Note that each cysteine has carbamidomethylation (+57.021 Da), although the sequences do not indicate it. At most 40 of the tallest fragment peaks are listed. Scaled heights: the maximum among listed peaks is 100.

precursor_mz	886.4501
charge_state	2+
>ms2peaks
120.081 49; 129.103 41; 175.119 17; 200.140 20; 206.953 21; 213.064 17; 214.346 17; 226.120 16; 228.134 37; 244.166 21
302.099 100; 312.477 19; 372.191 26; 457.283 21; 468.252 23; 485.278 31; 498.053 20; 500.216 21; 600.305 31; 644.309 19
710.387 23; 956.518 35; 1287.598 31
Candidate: [Gln->pyro-Glu]-QFLIDSEFVEIHSPK, 0.99
PTMs: cyclisation to pyroglutamate on the N-terminus | Formula: C83H122N18O25 | Precursor error: +1.6 ppm | Intensity explained: 54% | Bond coverage: 7 of 14 | Source protein: aspartate--tRNA ligase (Tb06.28P18.1030, Q585M3) | Order taken from the database: Q1-L3, S6-E7, F8-V9, E10-I11, H12-S13, P14-K15
Peak identities: 244.166 -> y2 +PK | 468.252 -> y4 +HS | 710.387 -> y6 +EI | 956.518 -> y8 +FV | 1287.598 -> y11 +DSE | 644.309 -> y11++ | 372.191 -> b3 +[Gln->pyro-Glu]-QFL | 485.278 -> b4 +I | 600.305 -> b5 +D | 129.103 -> y1-H2O | 457.283 -> a4 | 120.081 -> imm(F)

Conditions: Organism of origin: Trypanosoma brucei. Sample details: material: cells; time: bloodstream form. Protein cleavage by trypsin. Which instrument? Q Exactive. Processing: isotope clusters collapsed and converted to charge 1; other peaks left as measured.